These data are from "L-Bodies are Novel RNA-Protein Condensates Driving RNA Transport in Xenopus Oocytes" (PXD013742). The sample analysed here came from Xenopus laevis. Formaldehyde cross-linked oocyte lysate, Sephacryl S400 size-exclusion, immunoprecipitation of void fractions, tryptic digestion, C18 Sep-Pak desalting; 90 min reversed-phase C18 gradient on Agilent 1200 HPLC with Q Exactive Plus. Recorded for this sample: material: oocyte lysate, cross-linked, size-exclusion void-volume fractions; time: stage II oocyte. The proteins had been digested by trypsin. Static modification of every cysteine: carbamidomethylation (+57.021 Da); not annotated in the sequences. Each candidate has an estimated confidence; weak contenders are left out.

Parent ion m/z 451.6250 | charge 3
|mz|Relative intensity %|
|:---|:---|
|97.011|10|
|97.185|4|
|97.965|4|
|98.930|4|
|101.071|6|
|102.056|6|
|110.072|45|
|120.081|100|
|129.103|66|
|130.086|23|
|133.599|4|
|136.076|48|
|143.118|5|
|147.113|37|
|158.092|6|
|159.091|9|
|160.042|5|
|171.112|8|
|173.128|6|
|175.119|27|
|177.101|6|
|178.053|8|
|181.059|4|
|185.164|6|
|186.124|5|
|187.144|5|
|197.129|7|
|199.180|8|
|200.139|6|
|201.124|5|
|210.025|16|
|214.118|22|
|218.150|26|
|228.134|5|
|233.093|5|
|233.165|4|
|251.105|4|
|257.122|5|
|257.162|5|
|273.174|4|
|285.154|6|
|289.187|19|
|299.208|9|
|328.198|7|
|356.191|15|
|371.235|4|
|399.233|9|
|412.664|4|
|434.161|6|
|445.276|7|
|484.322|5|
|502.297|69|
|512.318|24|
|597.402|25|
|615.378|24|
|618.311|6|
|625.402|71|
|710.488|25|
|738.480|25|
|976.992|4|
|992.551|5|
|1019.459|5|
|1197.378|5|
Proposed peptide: LRELLIIGGVAAK
Confidence: 99%
Modified residues: none; Monoisotopic mass: 1351.8551 Da; Explained intensity: 50%; Cleavages seen: 9 of 12; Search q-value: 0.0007; Protein match: ATP-dependent RNA helicase DDX1 (ddx1, A2VD92); Protein's organism: Xenopus laevis; Stretches of unproven order: L1-E3, G9-V10
Ion assignments: imm. E 102.056, y1-H2O 129.103, y1-NH3 130.086, y1 147.113, y2-H2O 200.139, y2-NH3 201.124, int. GGV 214.118, y2 218.150, int. IGG 228.134, int. GGVA 285.154, y3 289.187, b3 399.233, y5 445.276, a4 484.322, y6 502.297, b4 512.318, y7 615.378, b5 625.402, a6 710.488, b6 738.480